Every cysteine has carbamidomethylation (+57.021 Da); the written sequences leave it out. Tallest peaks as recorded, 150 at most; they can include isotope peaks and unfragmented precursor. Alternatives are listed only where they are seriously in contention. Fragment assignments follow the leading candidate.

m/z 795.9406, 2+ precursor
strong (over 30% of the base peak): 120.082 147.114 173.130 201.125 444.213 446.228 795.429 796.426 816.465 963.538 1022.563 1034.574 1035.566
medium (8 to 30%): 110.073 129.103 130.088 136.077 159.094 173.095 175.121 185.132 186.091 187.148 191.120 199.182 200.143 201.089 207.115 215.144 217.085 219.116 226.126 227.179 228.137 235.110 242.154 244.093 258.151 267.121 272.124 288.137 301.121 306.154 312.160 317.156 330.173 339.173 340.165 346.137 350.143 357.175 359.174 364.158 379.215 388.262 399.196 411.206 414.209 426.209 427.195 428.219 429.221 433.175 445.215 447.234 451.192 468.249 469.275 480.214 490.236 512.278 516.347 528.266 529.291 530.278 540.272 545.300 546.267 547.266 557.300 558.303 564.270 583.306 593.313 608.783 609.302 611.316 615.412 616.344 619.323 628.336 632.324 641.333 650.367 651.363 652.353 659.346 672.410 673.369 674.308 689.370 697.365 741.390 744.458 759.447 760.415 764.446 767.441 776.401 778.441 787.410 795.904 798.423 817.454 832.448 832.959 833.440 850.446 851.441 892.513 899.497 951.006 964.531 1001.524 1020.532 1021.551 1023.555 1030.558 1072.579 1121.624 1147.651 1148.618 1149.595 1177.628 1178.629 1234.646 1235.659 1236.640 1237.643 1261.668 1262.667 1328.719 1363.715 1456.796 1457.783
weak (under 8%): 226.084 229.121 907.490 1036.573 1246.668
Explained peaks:
120.082	imm F
129.103	y1-H2O
130.088	y1-NH3
147.114	y1
173.130	a2
201.125	b2
228.137	GGL internal
258.151	y2-NH3
312.160	b3-H2O
330.173	b3
388.262	y3
428.219	ENIA internal
444.213	b4
445.215	b4 13C
540.272	b5-NH3
557.300	b5
558.303	b5 13C
611.316	b6-NH3
628.336	b6
672.410	y7
759.447	y8
816.465	y9
963.538	y10
1034.574	y11
1147.651	y12
Putative IDs: {"SIENIAFGSGGGLLQK": "high, 99%"}
Modified residues: none
Monoisotopic mass: 1589.8413 Da
Precursor mass error: +15.9 ppm
Bonds covered: 10 of 15
Protein match: Nicotinamide phosphoribosyltransferase (NAMPT, P43490)
Residues: 374-389
Measured neutral mass: 1589.867 Da
Residues the ladder does not order: S1-I2, G10-L13, L14-Q15

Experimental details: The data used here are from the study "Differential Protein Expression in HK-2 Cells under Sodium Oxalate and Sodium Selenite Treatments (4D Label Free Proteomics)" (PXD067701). Species of origin: Homo sapiens. The sample: strain: HK-2; material: cells. The proteins were cleaved with trypsin. Fragmentation by HCD; spectra measured on Q Exactive.